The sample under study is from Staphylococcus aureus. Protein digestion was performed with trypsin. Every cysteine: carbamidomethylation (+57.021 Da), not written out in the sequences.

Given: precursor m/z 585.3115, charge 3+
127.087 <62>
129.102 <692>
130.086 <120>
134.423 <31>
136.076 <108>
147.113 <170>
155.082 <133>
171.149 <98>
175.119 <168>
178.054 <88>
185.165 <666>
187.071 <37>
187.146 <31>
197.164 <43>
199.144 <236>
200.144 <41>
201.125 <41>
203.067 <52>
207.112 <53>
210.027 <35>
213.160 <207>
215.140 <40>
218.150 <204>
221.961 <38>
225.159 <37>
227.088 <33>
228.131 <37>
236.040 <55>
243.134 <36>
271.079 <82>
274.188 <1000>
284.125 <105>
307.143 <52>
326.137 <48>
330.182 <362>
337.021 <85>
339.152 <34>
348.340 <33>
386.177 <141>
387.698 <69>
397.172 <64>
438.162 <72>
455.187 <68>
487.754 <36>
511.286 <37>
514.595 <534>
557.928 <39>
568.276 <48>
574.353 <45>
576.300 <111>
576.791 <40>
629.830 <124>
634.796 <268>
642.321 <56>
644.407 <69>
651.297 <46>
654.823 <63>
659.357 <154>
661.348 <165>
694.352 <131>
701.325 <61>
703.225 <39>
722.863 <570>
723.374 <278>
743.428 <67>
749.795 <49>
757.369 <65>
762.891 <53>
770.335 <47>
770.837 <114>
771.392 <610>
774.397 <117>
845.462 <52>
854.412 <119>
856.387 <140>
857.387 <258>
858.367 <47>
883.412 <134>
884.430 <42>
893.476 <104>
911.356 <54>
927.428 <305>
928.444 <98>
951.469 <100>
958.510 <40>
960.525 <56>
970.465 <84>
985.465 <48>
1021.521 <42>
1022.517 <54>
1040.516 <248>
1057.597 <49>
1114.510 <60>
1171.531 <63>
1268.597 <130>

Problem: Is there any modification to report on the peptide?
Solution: Yes, this peptide has deamidation on N11.

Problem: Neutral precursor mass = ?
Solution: The expression (m/z − 1.00728) × 3 evaluates to 1752.913 Da.

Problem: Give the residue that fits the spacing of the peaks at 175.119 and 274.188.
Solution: The difference is 99.069, which corresponds to valine (V), residue mass 99.068.

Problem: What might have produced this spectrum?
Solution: LVPGEGNITVN[Deamidated]NRDVR, probability 98%

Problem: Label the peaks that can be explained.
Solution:
274.188 y2
185.165 a2
771.392 y14 2+
722.863 y13 2+
514.595 y14 3+
330.182 y5 2+
213.160 b2
175.119 y1
659.357 y5
386.177 int. N[Deamidated]NR
694.352 y12 2+
629.830 y11 2+
774.397 y6
284.125 int. PGE
387.698 y6 2+
455.187 int. PGEGN
757.369 y6-NH3
568.276 int. PGEGNI
487.754 y8 2+